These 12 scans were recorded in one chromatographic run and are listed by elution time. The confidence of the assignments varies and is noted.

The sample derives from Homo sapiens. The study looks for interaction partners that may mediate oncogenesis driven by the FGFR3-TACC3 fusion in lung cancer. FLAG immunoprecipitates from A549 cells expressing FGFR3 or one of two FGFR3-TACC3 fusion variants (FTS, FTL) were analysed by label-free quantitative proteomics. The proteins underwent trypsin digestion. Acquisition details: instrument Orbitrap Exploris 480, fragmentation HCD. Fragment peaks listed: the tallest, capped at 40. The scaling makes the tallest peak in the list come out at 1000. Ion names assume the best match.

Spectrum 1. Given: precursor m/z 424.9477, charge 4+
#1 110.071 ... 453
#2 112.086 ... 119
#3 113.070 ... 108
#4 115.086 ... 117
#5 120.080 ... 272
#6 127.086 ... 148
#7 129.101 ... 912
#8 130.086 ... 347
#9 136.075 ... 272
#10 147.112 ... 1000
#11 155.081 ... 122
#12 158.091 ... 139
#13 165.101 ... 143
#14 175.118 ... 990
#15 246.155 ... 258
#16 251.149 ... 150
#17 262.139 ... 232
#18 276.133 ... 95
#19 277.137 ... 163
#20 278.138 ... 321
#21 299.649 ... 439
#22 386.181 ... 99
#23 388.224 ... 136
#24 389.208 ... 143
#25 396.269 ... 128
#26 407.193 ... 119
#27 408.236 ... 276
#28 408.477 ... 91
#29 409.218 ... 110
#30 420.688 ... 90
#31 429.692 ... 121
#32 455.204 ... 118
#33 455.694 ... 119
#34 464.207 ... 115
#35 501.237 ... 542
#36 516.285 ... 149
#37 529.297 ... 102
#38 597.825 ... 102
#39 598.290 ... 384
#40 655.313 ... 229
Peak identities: 175.12 is y1 +R, 246.16 is y2 +A, 501.24 is y5 +GS[-18.0106]E, 598.29 is y6 +P, 299.65 is y6^2, 655.31 is y7 +G, 155.08 is b2 +GP, 386.18 is b7^2, 429.69 is b8^2 +S, 158.09 is y1-17, 455.20 is y10-17^2, 464.21 is b9-18^2, 127.09 is a2, 420.69 is prec-17^4, 251.15 is internal HL, 110.07 is Imm-H, 112.09 is Imm-R-17
Candidate sequences:
1. GPHHLDNSSPGPGS[-18.0106]EAR (55%)
2. GPHHLDNSSPGPGSE[-18.0106]AR (35%)
From protein: Ataxin-2-like protein (ATXN2L, Q8WWM7) | Observed mass: 1695.762 Da

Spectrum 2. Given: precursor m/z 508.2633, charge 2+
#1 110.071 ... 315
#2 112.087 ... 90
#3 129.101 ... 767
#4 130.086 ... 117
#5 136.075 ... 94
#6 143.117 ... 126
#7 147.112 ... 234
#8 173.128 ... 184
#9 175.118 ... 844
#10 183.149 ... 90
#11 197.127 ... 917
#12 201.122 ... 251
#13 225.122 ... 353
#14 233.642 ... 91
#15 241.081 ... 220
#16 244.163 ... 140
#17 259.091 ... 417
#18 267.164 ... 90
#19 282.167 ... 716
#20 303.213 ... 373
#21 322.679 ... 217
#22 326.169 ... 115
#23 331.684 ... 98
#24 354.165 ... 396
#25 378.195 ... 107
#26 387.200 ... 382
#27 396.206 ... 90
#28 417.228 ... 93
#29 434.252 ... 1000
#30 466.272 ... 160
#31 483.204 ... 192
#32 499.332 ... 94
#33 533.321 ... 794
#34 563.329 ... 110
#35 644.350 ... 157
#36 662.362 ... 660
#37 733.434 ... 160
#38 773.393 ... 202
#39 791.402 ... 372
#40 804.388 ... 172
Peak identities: none
Candidate sequences: not identified
Observed mass: 1014.512 Da

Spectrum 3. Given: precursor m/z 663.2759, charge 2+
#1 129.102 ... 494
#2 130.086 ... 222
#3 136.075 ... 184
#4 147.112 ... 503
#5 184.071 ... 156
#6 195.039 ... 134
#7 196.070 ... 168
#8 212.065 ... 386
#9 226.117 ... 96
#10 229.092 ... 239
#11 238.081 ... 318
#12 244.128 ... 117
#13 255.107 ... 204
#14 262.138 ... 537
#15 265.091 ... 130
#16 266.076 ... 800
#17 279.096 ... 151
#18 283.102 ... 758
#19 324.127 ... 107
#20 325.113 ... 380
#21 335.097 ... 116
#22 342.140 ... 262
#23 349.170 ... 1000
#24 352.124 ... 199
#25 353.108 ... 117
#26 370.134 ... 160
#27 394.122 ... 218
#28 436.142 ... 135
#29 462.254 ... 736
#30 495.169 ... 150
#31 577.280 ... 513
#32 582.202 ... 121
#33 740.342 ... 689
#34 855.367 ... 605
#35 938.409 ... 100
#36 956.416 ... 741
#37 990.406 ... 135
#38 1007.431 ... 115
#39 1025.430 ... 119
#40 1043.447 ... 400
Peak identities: 147.11 is y1 +K, 262.14 is y2 +D, 349.17 is y3 +S, 462.25 is y4 +L, 577.28 is y5 +D, 740.34 is y6 +Y, 855.37 is y7 +D, 956.42 is y8 +T, 1043.45 is y9 +S, 212.07 is b2 +N[-17.0265]N, 283.10 is b3 +A, 370.13 is b4 +S, 129.10 is y1-18, 130.09 is y1-17, 244.13 is y2-18, 938.41 is y8-18, 1025.43 is y9-18, 195.04 is b2-17, 265.09 is b3-18, 266.08 is b3-17, 352.12 is b4-18, 353.11 is b4-17, 184.07 is a2, 255.11 is a3, 342.14 is a4, 279.10 is internal DY, 394.12 is internal DYD, 495.17 is internal TDYD, 136.08 is Imm-Y
Candidate sequences:
1. N[-17.0265]NASTDYDLSDK (35%)
2. NN[-17.0265]ASTDYDLSDK (35%)
Observed mass: 1324.537 Da

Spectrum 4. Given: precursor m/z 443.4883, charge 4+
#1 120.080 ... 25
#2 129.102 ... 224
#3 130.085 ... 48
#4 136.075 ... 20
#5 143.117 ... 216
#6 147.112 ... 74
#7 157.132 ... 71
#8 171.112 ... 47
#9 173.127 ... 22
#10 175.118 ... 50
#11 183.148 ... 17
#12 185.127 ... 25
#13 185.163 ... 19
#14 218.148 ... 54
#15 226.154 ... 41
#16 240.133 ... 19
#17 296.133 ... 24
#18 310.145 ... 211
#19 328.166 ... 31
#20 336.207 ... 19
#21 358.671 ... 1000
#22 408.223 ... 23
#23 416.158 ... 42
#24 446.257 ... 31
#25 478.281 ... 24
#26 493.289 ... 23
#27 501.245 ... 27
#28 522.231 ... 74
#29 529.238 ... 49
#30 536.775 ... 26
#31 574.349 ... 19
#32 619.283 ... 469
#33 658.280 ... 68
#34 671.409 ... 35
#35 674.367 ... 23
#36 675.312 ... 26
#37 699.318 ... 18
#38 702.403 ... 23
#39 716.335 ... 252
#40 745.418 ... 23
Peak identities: 147.11 is y1 +K, 218.15 is y2 +A, 446.26 is y4 +VE, 574.35 is y5 +K, 671.41 is y6 +P, 336.21 is y6^2, 493.29 is y10^2, 416.16 is b4, 529.24 is b5 +I, 658.28 is b6 +E, 129.10 is y1-18, 130.09 is y1-17, 501.25 is a5
Candidate sequences:
1. M[+15.9949]QAS[-18.0106]IEKGGSLPKVEAK (25%)
2. M[+15.9949]QASIE[-18.0106]KGGSLPKVEAK (10%)
Observed mass: 1769.924 Da

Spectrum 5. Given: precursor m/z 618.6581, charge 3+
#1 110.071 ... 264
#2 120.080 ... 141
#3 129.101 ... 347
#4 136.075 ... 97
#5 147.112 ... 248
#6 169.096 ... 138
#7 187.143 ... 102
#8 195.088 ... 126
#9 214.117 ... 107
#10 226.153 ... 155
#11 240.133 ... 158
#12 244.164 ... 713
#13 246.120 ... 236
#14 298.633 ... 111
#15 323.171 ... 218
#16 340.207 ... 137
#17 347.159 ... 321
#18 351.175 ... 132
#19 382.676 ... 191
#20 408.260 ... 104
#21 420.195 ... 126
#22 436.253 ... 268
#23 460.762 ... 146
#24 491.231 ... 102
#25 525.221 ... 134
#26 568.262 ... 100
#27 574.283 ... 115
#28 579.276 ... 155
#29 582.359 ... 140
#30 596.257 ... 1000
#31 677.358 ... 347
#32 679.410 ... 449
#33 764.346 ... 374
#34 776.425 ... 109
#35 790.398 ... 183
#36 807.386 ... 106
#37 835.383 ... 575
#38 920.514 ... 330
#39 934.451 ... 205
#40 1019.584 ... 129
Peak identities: 147.11 is y1 +K, 244.16 is y2 +P, 582.36 is y6, 679.41 is y7 +P, 340.21 is y7^2, 920.51 is y10 +AT[-18.0106]S, 460.76 is y10^2, 1019.58 is y11 +V, 195.09 is b2 +HG, 351.18 is b4 +GV, 525.22 is b5 +C[+71.0371], 596.26 is b6 +A, 298.63 is b6^2, 347.16 is b7^2 +P, 764.35 is b8 +A, 382.68 is b8^2, 835.38 is b9 +A, 934.45 is b10 +V, 129.10 is y1-18, 226.15 is y2-18, 579.28 is b13-18^2, 568.26 is a6, 807.39 is a9, 169.10 is internal AP, 214.12 is internal GGV, 240.13 is internal APA, 323.17 is internal PPGA, 436.25 is internal PPGAI, 110.07 is Imm-H
Candidate sequences:
1. HGGVC[+71.0371]APAAVAT[-18.0106]SPPGAIPK (25%)
2. HGGVC[+71.0371]APAAVATS[-18.0106]PPGAIPK (15%)
Observed mass: 1852.952 Da

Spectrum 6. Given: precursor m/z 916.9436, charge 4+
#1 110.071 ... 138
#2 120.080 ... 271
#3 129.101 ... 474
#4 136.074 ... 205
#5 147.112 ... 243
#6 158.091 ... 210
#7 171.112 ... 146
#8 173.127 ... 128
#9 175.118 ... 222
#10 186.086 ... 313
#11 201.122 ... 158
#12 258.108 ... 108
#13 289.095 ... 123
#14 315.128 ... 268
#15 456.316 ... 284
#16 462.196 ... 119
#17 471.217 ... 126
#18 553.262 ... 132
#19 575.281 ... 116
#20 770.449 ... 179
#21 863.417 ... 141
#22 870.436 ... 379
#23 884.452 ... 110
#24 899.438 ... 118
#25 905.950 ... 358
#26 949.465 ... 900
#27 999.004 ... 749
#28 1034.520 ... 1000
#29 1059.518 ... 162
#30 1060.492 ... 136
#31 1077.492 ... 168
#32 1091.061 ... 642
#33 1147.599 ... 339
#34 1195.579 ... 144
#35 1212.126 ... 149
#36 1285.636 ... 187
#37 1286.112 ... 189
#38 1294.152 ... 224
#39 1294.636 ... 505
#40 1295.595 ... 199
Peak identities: 147.11 is y1 +K, 456.32 is y4 +PVI, 1059.52 is y19^2, 1195.58 is y22^2 +SNA, 863.42 is y24^3 +PT, 186.09 is b2 +NA, 315.13 is b3 +E, 462.20 is b4 +F, 575.28 is b5 +L, 1077.49 is b9, 129.10 is y1-18, 1286.11 is y24-17^2, 158.09 is a2, 471.22 is internal PTSNA, 120.08 is Imm-F
Candidate sequences:
1. NAEFLTC[+71.0371]NIPTSNASNNMVTTEKVEN[+0.9840]GQEPVIK (60%)
2. NAEFLTC[+71.0371]NIPTSNASN[+0.9840]NMVTTEKVENGQEPVIK (10%)
3. NAEFLTC[+71.0371]NIPTSNASNN[+0.9840]MVTTEKVENGQEPVIK (10%)
4. NAEFLTC[+71.0371]NIPTSNASNNMVTTEKVENGQEPVIK picked at isotope +1 (5%)
From protein: Double-stranded RNA-specific adenosine deaminase (ADAR, P55265) | Observed mass: 3663.745 Da

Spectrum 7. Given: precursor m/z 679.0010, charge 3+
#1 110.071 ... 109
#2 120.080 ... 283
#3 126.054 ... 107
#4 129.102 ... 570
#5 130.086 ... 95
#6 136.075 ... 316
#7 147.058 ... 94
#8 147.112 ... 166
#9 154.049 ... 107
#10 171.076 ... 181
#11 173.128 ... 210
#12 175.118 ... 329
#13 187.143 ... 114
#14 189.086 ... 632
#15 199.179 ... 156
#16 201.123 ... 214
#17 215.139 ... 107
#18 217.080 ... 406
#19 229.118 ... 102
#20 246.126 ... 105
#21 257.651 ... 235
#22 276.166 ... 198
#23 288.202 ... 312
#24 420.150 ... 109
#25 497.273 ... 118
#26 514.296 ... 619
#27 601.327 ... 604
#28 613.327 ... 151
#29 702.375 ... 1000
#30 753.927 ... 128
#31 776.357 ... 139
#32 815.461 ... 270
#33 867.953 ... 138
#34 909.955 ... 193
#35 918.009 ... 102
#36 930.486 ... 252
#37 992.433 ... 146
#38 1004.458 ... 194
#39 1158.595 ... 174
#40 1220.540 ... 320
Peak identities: 175.12 is y1 +R, 288.20 is y2 +L, 514.30 is y4 +PE, 257.65 is y4^2, 601.33 is y5 +S, 702.38 is y6 +T, 815.46 is y7 +I, 930.49 is y8 +D, 1158.60 is y10 +DL, 909.96 is y15^2, 217.08 is b2 +SE, 992.43 is b8, 1220.54 is b10 +LD, 497.27 is y4-17, 189.09 is a2, 187.14 is internal IT-28, 201.12 is internal DL-28, 215.14 is internal IT, 229.12 is internal DL, 420.15 is internal SW[+31.9898]N
Candidate sequences:
1. SESW[+31.9898]NLKDLDITSPELR (85%)
PTMs: dioxidation on W4 | Elemental formula: C87H139N23O33 | Theoretical neutral mass: 2033.9906 Da | Precursor mass error: -4.6 ppm | Backbone bonds with an ion: 10 of 16 | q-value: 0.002 | From protein: E3 ubiquitin-protein ligase TRIM21 (TRIM21, P19474) | Observed mass: 2033.981 Da

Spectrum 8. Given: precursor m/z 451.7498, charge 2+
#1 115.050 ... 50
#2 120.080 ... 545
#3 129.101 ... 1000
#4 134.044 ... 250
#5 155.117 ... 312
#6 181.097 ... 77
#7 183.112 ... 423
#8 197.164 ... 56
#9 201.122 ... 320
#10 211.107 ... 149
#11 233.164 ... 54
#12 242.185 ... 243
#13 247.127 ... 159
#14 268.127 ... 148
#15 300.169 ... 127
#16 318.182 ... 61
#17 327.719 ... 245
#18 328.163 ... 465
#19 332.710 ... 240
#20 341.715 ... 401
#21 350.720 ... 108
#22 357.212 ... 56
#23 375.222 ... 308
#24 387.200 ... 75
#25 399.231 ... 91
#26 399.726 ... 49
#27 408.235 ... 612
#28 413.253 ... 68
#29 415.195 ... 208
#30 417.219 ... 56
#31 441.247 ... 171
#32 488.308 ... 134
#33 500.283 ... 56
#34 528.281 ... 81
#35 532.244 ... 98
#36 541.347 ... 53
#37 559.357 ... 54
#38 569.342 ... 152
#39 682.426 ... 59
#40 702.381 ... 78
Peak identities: 134.04 is y1 +D, 247.13 is y2 +L, 375.22 is y3 +K, 488.31 is y4 +I, 211.11 is b2 +D[-18.0106]I, 268.13 is b3 +G, 415.20 is b4 +F, 528.28 is b5 +I, 357.21 is y3-18, 183.11 is a2, 387.20 is a4, 500.28 is a5, 318.18 is internal IGF, 120.08 is Imm-F
Candidate sequences:
1. D[-18.0106]IGFIKLD (90%)
PTMs: dehydration on D1 | Elemental formula: C43H67N9O12 | Theoretical neutral mass: 901.4909 Da | Precursor mass error: -6.5 ppm | Backbone bonds with an ion: 6 of 7 | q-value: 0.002 | From protein: Small ribosomal subunit protein uS14 (RPS29, P62273) | Observed mass: 901.485 Da

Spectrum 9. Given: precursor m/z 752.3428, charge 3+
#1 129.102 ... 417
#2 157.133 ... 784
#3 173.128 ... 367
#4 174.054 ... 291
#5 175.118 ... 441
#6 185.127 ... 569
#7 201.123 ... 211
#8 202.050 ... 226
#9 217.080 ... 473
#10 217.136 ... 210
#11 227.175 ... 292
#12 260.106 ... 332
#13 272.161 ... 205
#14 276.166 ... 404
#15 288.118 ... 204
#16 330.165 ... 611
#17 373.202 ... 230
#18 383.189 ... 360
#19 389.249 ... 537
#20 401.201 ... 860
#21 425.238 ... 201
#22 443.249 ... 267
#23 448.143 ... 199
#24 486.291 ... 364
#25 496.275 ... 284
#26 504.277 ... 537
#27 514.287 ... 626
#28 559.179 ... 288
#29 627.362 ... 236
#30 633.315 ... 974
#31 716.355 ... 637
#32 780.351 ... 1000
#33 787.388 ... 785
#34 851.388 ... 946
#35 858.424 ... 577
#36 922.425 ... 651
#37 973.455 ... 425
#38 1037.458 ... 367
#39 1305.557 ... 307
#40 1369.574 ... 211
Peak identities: 175.12 is y1 +R, 276.17 is y2 +T, 389.25 is y3 +L, 504.28 is y4 +D, 633.32 is y5 +E, 780.35 is y6 +M[+15.9949], 851.39 is y7 +A, 922.43 is y8 +A, 1037.46 is y9 +D, 1369.57 is y11 +NW[+31.9898], 185.13 is b2 +LA, 272.16 is b3 +S, 401.20 is b4 +E, 514.29 is b5 +I, 627.36 is b6 +L, 716.36 is y6-64, 787.39 is y7-64, 858.42 is y8-64, 973.46 is y9-64, 1305.56 is y11-64, 383.19 is b4-18, 496.28 is b5-18, 157.13 is a2, 486.29 is a5, 217.08 is internal SE, 227.18 is internal IL, 260.11 is internal MQ, 288.12 is internal ASE, 330.17 is internal SEI, 443.25 is internal SEIL, 448.14 is internal NW[+31.9898]D
Candidate sequences:
1. LASEILMQNW[+31.9898]DAAM[+15.9949]EDLTR (85%)
PTMs: dioxidation on W10 and oxidation on M14 | Elemental formula: C94H151N25O35S2 | Theoretical neutral mass: 2254.0246 Da | Precursor mass error: -8.0 ppm | Backbone bonds with an ion: 15 of 18 | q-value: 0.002 | From protein: Eukaryotic translation initiation factor 3 subunit E (EIF3E, P60228) | Observed mass: 2254.007 Da

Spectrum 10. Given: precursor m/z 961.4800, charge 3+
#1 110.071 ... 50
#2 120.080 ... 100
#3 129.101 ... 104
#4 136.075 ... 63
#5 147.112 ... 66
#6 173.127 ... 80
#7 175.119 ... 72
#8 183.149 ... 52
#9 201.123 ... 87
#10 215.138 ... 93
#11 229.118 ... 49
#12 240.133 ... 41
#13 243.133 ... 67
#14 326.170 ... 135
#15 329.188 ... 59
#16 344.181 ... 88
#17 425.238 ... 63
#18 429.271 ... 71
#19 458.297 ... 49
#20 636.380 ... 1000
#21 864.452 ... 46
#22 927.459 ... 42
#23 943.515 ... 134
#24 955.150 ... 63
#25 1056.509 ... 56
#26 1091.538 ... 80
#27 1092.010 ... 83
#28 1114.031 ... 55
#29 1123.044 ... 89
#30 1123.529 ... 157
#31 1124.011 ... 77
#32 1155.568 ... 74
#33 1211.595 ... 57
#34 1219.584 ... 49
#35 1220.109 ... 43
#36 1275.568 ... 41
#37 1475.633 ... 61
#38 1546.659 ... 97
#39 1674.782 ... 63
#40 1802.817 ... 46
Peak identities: 175.12 is y1 +R, 329.19 is y3 +PG, 636.38 is y6 +PPL, 1091.54 is y20^2, 1155.57 is y21^2 +K, 1219.58 is y22^2 +Q, 243.13 is b2 +EL, 344.18 is b3 +T, 864.45 is b15^2, 1123.04 is b20^2, 1220.11 is b22^2 +PP, 326.17 is b3-18, 425.24 is b4-18, 1056.51 is b19-18^2, 1114.03 is b20-18^2, 1211.60 is b22-17^2, 215.14 is a2, 955.15 is prec-17^3, 173.13 is internal TV-28, 201.12 is internal TV, 229.12 is internal LD
Candidate sequences:
1. ELTVQKAEALMRELDEEGSDPPLPGR picked at isotope +2 (90%)
PTMs: none | Elemental formula: C122H202N34O44S | Theoretical neutral mass: 2879.4335 Da | Backbone bonds with an ion: 10 of 25 | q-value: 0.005 | From protein: Protein cholesin (CHLSN, Q9BRJ6) | Observed mass: 2881.418 Da (M+2 peak)

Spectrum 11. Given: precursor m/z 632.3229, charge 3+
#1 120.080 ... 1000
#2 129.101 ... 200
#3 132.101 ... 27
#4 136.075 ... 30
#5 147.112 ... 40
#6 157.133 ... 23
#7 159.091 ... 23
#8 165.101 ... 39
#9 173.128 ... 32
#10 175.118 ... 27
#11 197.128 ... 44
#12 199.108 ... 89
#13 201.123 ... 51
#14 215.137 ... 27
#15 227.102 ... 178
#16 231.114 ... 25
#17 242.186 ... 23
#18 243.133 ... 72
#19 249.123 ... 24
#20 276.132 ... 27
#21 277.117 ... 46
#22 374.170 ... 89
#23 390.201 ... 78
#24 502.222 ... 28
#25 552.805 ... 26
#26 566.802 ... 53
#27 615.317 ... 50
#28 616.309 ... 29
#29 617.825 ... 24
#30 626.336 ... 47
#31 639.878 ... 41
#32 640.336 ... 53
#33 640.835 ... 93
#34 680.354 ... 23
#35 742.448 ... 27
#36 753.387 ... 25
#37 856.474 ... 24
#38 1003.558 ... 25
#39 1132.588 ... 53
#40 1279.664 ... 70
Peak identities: 132.10 is y1 +L, 243.13 is y2 +Q[-17.0265], 390.20 is y3 +F, 242.19 is b2 +KL, 742.45 is b7, 856.47 is b8 +N, 1003.56 is b9 +F, 1132.59 is b10 +E, 566.80 is b10^2, 1279.66 is b11 +F, 640.34 is b11^2, 753.39 is b13^2 +PE, 502.22 is y4-17, 680.35 is b12-17^2, 197.13 is internal LT-18, 199.11 is internal PE-28, 215.14 is internal LT, 227.10 is internal PE, 249.12 is internal FE-28, 277.12 is internal FE, 374.17 is internal EFP, 120.08 is Imm-F
Candidate sequences:
1. KLTGKDVNFEFPEFQ[-17.0265]L (75%)
Observed mass: 1893.947 Da

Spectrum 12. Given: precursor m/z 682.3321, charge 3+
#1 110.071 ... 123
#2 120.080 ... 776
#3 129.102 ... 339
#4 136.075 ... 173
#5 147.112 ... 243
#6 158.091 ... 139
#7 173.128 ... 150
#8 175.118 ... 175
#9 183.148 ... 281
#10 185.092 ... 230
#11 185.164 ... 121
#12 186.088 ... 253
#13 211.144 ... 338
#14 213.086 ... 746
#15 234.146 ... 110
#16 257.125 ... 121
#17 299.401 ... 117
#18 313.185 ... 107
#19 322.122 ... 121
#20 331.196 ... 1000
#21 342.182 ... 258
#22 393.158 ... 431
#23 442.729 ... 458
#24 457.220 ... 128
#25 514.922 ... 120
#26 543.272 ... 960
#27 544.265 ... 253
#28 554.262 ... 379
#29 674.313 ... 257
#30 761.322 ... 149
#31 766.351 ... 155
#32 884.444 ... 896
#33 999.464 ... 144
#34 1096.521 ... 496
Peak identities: 147.11 is y1 +K, 234.15 is y2 +S, 331.20 is y3 +P, 543.27 is y5 +PD, 674.31 is y6 +M, 884.44 is y8 +PL, 442.73 is y8^2, 999.46 is y9 +D, 1096.52 is y10 +P, 186.09 is b2 +AN, 257.13 is b3 +A, 129.10 is y1-18, 313.19 is y3-18, 761.32 is b7-17, 158.09 is a2, 183.15 is internal PL-28, 185.09 is internal PS, 211.14 is internal PL, 213.09 is internal PD, 322.12 is internal C[+71.0371]F, 342.18 is internal PLM, 393.16 is internal C[+71.0371]FA, 554.26 is internal PDPLM, 120.08 is Imm-F
Candidate sequences:
1. ANASIC[+71.0371]FAVPDPLMPDPSK picked at isotope +1 (90%)
From protein: Interferon-inducible double-stranded RNA-dependent protein kinase activator A (PRKRA, O75569) | Observed mass: 2043.974 Da (M+1 peak)